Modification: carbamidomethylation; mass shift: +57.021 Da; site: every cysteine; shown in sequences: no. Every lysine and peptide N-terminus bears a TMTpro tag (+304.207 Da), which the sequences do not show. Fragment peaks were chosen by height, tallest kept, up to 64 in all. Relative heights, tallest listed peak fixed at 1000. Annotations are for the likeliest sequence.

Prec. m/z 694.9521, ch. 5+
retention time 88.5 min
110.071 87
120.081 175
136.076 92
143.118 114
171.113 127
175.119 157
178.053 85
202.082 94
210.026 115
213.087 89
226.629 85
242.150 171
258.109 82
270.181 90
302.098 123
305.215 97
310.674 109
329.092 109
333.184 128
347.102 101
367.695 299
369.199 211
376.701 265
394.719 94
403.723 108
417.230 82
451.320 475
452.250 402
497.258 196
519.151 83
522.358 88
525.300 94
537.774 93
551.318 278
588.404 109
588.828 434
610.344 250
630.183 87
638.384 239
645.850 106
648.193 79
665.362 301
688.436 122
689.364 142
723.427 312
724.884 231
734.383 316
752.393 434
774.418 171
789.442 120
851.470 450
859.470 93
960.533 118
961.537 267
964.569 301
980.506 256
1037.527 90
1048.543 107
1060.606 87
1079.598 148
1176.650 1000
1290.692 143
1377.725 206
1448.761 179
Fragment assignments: 175.119 y1 +R, 369.199 y3 +GH, 497.258 y4 +Q, 610.344 y5 +L, 723.427 y6 +L, 964.569 y8 +LQ, 1079.598 y9 +D, 1176.650 y10 +P, 588.828 y10(2+), 1290.692 y11 +N, 645.850 y11(2+), 1377.725 y12 +S, 689.364 y12(2+), 1448.761 y13 +A, 724.884 y13(2+), 774.418 y14(2+) +V, 859.470 y16(2+) +GL, 452.250 b1 +M[Oxidation], 551.318 b2 +V, 665.362 b3 +N, 752.393 b4 +S, 851.470 b5 +V, 980.506 b6 +E, 1037.527 b7 +G, 734.383 b4-H2O, 143.118 internal GL-CO, 171.113 internal GL, 202.082 internal NS, 213.087 internal PD, 242.150 internal LQ, 270.181 internal GLV, 302.098 internal ADD, 329.092 internal EGC-H2O, 347.102 internal EGC, 110.071 imm H, 305.215 whole tag
Match: M[Oxidation]VNSVEGCADDALAGLVASNPDLQLLQGHR - 99%
Mass error: -0.4 ppm
Backbone bonds with an ion: 20 of 29
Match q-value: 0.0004
Protein match: Triokinase/FMN cyclase (Tkfc, Q8VC30)
Residues: 6-35
Protein's organism: Mus musculus
Stretches of unproven order: C8-A14, G15-L16, L23-Q24, G28-H29

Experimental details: The study covers Acyrthosiphon pisum and Mus musculus. Recorded for this sample: material: tissue membrane protein fraction (pooled TMT mix of six tissues); tmt channels: kidney, heart, brain, liver, brown adipose tissue, white adipose tissue (2 replicates each), tissue mixture; extract: SDC-ACE enriched de-palmitoylated peptides; method: TMTpro labelling, high pH RP fractionation, Orbitrap Exploris 480, HCD; fraction: high pH fraction 04. The proteins had been digested by trypsin. MS2 fragmentation method: HCD.